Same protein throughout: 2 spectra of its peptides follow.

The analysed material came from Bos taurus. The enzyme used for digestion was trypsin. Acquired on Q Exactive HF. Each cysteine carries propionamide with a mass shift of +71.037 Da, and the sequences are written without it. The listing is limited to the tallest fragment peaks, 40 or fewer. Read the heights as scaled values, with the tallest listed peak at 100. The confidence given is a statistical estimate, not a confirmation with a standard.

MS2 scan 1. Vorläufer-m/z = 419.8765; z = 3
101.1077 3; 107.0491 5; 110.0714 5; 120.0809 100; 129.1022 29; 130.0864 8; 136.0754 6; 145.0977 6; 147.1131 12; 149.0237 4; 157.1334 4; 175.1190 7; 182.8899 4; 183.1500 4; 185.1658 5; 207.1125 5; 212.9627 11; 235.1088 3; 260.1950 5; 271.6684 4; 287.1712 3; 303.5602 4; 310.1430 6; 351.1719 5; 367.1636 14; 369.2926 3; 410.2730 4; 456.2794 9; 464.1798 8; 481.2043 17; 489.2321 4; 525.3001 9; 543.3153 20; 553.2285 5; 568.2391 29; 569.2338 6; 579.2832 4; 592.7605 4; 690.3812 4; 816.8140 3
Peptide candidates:
1) KVLDSFSNGM(+31.99)K (confidence 90%)
Assigned peaks: 147.1131 (y1), 310.1430 (y2), 367.1636 (y3), 481.2043 (y4), 568.2391 (y5), 456.2794 (b4), 543.3153 (b5), 690.3812 (b6), 129.1022 (y1-H2O), 130.0864 (y1-NH3), 464.1798 (y4-NH3), 525.3001 (b5-H2O), 101.1077 (a1), 207.1125 (internal-SF-CO), 235.1088 (internal-SF), 120.0809 (imm F)

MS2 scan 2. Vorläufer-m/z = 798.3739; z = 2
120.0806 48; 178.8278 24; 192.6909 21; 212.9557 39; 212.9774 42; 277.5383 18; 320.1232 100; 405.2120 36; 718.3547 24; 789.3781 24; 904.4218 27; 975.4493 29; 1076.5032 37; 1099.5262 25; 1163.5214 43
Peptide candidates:
1) FGDLSTADAVM(+15.99)NNPK (confidence 95%)
Assigned peaks: 718.3547 (y6), 789.3781 (y7), 904.4218 (y8), 975.4493 (y9), 1076.5032 (y10), 1163.5214 (y11), 320.1232 (b3), 120.0806 (imm F)

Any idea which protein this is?
Hemoglobin subunit beta (HBB, P02070).

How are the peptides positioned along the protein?
FGDLSTADAVMNNPK (44-58), KVLDSFSNGMK (65-75).

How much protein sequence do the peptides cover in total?
18% (26 of 145 residues).